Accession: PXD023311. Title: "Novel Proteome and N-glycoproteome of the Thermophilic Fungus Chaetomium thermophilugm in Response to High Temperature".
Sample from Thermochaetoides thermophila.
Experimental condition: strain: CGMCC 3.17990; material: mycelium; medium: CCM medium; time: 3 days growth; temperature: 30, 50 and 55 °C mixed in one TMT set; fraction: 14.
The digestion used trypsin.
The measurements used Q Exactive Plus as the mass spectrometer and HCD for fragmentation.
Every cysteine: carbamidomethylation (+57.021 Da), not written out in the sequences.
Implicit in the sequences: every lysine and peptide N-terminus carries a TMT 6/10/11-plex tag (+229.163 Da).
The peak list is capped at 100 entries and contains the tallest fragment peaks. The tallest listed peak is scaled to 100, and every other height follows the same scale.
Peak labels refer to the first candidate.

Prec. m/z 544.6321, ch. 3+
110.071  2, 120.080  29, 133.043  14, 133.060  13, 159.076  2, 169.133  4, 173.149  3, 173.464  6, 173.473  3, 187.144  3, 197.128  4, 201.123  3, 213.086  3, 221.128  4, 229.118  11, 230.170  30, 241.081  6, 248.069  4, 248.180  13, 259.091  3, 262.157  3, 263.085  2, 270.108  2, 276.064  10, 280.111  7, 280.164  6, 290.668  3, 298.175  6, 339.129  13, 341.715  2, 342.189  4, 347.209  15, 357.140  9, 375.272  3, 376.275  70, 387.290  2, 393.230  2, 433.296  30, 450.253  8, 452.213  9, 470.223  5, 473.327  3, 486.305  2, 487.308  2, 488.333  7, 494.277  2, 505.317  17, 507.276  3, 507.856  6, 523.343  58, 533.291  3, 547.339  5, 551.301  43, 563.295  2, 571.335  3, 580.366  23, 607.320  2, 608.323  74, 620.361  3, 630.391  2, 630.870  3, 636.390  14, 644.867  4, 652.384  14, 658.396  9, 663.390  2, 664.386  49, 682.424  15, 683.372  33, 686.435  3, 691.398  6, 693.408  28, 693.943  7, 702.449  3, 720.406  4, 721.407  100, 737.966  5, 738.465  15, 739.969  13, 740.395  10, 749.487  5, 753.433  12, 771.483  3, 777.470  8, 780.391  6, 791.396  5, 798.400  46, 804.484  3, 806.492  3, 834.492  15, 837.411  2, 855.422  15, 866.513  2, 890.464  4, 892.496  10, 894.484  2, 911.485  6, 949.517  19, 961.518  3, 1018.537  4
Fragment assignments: nothing assigned
Proposed peptide: no reliable match